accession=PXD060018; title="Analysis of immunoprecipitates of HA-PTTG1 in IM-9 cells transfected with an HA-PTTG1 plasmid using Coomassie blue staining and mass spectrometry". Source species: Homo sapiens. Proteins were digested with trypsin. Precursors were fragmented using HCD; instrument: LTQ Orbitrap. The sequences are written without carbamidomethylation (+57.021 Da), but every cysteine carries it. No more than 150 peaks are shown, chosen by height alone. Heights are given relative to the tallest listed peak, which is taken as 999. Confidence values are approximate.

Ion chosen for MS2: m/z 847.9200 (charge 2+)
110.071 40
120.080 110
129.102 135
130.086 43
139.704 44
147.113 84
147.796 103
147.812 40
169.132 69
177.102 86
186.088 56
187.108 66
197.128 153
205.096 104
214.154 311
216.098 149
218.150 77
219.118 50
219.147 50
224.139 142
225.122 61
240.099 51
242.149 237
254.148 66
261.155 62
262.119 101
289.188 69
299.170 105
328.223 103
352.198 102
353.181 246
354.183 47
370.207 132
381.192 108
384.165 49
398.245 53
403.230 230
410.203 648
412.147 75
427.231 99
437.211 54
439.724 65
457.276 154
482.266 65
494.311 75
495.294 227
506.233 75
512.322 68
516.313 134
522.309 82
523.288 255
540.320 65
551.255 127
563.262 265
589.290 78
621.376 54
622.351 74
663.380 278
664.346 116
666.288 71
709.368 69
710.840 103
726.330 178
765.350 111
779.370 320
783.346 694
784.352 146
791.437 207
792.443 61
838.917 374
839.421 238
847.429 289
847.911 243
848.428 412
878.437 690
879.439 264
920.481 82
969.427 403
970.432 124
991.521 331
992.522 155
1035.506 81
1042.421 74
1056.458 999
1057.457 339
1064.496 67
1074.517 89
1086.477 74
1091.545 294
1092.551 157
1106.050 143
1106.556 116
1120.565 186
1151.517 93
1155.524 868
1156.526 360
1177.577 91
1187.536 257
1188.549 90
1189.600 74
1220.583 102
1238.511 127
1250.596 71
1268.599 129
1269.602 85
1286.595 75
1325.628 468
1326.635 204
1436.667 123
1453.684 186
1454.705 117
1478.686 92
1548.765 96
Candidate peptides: {"QLQGIVSWGYGCAQK": "99%"}
Mods: only the fixed ones
Chemical formula: C75H115N21O22S
Calculated mass: 1693.8246 Da
Mass error: +0.5 ppm
Share of listed intensity explained: 51%
Observed mass: 1693.825 Da
Specificity: one end was not made by the enzyme
Peak identities:
147.113	y1
506.233	y4
563.262	y5
726.330	y6
783.346	y7
969.427	y8
1056.458	y9
1155.524	y10
1268.599	y11
1325.628	y12
1453.684	y13
242.149	b2
370.207	b3
427.231	b4
540.320	b5
1189.600	b11
129.102	y1-H2O
130.086	y1-NH3
1250.596	y11-H2O
1436.667	y13-NH3
1548.765	y14-H2O
224.139	b2-H2O
225.122	b2-NH3
352.198	b3-H2O
353.181	b3-NH3
410.203	b4-NH3
522.309	b5-H2O
523.288	b5-NH3
621.376	b6-H2O
622.351	b6-NH3
214.154	a2
512.322	a5
838.917	prec-H2O++
186.088	int. QG
187.108	int. VS
299.170	int. LQG
354.183	b3-NH3 13C
784.352	y7 13C
839.421	prec-H2O++ 13C
970.432	y8 13C
1057.457	y9 13C
1156.526	y10 13C
1269.602	y11 13C
1326.635	y12 13C